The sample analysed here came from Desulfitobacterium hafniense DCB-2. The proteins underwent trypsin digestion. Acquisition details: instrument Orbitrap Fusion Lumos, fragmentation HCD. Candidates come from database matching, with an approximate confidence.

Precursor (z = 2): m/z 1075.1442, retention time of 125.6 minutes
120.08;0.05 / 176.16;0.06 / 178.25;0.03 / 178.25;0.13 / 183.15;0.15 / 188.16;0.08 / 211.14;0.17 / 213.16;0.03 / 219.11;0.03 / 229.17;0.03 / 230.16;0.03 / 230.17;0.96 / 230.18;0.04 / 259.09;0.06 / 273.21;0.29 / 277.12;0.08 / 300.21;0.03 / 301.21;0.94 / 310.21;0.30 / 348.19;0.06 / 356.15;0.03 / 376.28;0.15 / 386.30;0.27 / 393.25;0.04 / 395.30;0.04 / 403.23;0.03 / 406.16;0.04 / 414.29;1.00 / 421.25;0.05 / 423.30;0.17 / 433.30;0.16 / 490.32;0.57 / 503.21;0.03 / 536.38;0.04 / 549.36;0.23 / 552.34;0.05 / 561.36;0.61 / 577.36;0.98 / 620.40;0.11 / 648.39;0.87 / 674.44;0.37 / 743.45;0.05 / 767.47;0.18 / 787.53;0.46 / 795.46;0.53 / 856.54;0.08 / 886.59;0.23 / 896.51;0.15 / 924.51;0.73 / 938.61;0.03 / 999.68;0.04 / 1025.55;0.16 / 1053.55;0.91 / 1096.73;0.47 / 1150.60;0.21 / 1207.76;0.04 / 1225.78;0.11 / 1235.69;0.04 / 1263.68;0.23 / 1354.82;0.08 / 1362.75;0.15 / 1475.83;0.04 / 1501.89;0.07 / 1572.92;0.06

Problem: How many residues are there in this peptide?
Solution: It has 16 residues.

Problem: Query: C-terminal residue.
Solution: K, lysine.

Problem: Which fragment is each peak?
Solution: {"376.28": "y1 +K(+229.16)", "433.30": "y2 +G", "490.32": "y3 +G", "561.36": "y4 +A", "674.44": "y5 +I", "787.53": "y6 +L", "886.59": "y7 +V", "999.68": "y8 +I", "1096.73": "y9 +P", "1225.78": "y10 +E", "1354.82": "y11 +E", "1501.89": "y12 +F", "1572.92": "y13 +A", "301.21": "b1 +(+229.16)-A", "414.29": "b2 +L", "577.36": "b3 +Y", "648.39": "b4 +A", "795.46": "b5 +F", "924.51": "b6 +E", "1053.55": "b7 +E", "1150.60": "b8 +P", "1263.68": "b9 +I", "1362.75": "b10 +V", "1475.83": "b11 +L", "1207.76": "y10-18", "273.21": "a1", "386.30": "a2", "549.36": "a3", "620.40": "a4", "767.47": "a5", "896.51": "a6", "1025.55": "a7", "1235.69": "a9", "183.15": "internal PI-28", "211.14": "internal PI", "213.16": "internal IV", "219.11": "internal AF", "259.09": "internal EE", "277.12": "internal FE", "310.21": "internal PIV", "348.19": "internal LYA", "356.15": "internal EEP", "406.16": "internal FEE", "423.30": "internal PIVL", "503.21": "internal FEEP", "536.38": "internal PIVLI", "120.08": "imm F", "230.17": "intact tag"}

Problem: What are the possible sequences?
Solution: (+229.16)-ALYAFEEPIVLIAGGK(+229.16)
Match probability: 99%

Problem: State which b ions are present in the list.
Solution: b1, b2, b3, b4, b5, b6, b7, b8, b9, b10 and b11.

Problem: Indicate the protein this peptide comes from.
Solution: UDP-N-acetylmuramoylalanine--D-glutamate ligase (murD, B8FT58), residues 340 to 355.

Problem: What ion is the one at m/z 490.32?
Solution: mz=490.32; ion=y3; description=the last 3 residues (GGK), charge 1+